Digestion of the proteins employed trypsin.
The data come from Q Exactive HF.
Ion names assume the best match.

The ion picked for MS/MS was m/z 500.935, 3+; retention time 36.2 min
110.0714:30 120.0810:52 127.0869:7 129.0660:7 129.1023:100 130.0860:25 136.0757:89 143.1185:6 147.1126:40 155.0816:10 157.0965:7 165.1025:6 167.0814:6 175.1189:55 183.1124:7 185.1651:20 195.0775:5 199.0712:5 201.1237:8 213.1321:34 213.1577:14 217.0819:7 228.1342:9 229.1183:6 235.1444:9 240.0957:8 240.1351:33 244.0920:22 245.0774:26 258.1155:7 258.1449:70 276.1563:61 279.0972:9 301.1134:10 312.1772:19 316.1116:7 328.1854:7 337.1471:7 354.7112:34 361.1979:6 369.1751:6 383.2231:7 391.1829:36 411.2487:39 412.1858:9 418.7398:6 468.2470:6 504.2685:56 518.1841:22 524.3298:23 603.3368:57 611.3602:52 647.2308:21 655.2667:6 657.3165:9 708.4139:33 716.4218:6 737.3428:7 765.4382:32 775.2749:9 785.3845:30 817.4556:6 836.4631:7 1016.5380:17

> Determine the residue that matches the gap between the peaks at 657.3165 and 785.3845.
A residue mass of 128.0586, that of glutamine (Q), matches the observed gap of 128.0680.

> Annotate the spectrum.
{"147.1126": "y1", "276.1563": "y2", "391.1829": "y3", "504.2685": "y4", "603.3368": "y5", "716.4218": "y6", "1016.5380": "y9", "228.1342": "b2", "657.3165": "b6", "785.3845": "b7", "129.1023": "y1-H2O", "130.0860": "y1-NH3", "258.1449": "y2-H2O", "468.2470": "b4-NH3", "301.1134": "int(GDQ)", "328.1854": "int(VLD)"}

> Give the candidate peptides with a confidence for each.
* INEKGDQIVLDEK | 99%
Probable co-eluting peptide: QEYDEAGPSIVHR, charge 3, m/z 500.91; its peaks: y1 175.1189, y2 312.1772, y3 411.2487, y4 524.3298, y5 611.3602, y6 708.4139, y7 765.4382